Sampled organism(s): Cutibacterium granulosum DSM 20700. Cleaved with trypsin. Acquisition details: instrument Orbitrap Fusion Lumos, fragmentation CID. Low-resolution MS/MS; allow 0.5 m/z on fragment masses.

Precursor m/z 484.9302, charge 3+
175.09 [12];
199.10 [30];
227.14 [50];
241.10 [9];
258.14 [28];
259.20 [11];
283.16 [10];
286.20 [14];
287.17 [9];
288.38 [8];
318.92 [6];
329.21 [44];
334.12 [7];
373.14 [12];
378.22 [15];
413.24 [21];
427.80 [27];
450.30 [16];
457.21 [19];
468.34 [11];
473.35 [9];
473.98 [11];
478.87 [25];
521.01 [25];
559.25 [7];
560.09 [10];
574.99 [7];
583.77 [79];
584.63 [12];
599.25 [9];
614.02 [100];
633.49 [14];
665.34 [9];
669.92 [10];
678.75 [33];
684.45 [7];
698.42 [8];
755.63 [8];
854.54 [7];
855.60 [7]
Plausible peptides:
1) PEWWVANIKPGR [99%]
Monoisotopic mass: 1451.7674 Da
Mass error: +1.0 ppm
Intensity explained: 54%
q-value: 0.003
Protein match: Large ribosomal subunit protein uL16 (rplP, U1ETN3)
Taxon: Cutibacterium granulosum
Peptide ends: one end was not made by the enzyme
Ions assigned:
175.09 [12] = y1+;
199.10 [30] = a2+;
227.14 [50] = b2+;
241.10 [9] = ?;
258.14 [28] = ?;
259.20 [11] = ?;
283.16 [10] = ?;
286.20 [14] = ?;
287.17 [9] = ?;
288.38 [8] = ?;
318.92 [6] = ?;
329.21 [44] = y3+;
334.12 [7] = ?;
373.14 [12] = ?;
378.22 [15] = y7++;
413.24 [21] = b3+;
427.80 [27] = y8++;
450.30 [16] = ?;
457.21 [19] = y4+;
468.34 [11] = ?;
473.35 [9] = ?;
473.98 [11] = ?;
478.87 [25] = ?;
521.01 [25] = y9++;
559.25 [7] = ?;
560.09 [10] = ?;
574.99 [7] = ?;
583.77 [79] = ?;
584.63 [12] = ?;
599.25 [9] = b4+;
614.02 [100] = y10++;
633.49 [14] = ?;
665.34 [9] = ?;
669.92 [10] = ?;
678.75 [33] = y11++;
684.45 [7] = y6+;
698.42 [8] = b5+;
755.63 [8] = ?;
854.54 [7] = y8+;
855.60 [7] = ?